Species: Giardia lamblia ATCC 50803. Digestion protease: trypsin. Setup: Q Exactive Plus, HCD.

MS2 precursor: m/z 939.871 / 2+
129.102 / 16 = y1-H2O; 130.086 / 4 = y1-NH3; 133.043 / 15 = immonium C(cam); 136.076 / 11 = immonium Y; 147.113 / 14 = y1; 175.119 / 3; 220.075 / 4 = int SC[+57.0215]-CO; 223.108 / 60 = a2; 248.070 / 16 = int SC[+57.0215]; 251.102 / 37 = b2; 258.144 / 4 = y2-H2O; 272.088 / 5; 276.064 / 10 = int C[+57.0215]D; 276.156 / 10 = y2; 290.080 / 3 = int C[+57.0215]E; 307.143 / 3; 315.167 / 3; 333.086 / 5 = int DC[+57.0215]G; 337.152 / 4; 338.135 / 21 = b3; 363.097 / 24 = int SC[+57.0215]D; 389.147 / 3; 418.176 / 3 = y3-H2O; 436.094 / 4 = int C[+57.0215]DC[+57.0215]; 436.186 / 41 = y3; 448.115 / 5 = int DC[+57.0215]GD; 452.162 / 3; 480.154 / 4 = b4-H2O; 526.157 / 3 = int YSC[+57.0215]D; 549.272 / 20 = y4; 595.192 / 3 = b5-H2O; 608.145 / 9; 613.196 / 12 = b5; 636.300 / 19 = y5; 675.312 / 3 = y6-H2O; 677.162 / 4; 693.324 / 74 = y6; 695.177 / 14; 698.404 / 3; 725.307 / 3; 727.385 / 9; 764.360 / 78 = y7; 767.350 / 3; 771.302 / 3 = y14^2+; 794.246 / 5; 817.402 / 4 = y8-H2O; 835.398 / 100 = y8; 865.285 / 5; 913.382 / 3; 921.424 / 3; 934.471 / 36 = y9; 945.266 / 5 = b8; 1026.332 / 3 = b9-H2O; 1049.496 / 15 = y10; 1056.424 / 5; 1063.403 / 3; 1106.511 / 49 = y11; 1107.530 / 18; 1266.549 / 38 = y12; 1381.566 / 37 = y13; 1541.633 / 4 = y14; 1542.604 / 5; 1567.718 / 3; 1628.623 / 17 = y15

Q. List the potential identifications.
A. SYSC[+57.0215]DC[+57.0215]GDVAAGSLC[+57.0215]EK [0.99]

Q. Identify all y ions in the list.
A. y1, y2, y3, y4, y5, y6, y7, y8, y9, y10, y11, y12, y13, y14 and y15.

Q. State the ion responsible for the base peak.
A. m/z 835.398 is y8: the last 8 residues (AAGSLCEK), charge 1+.

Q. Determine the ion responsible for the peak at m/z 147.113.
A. It is y1 at m/z 147.113: the last residue (K), charge 1+.

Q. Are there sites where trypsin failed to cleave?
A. None were missed.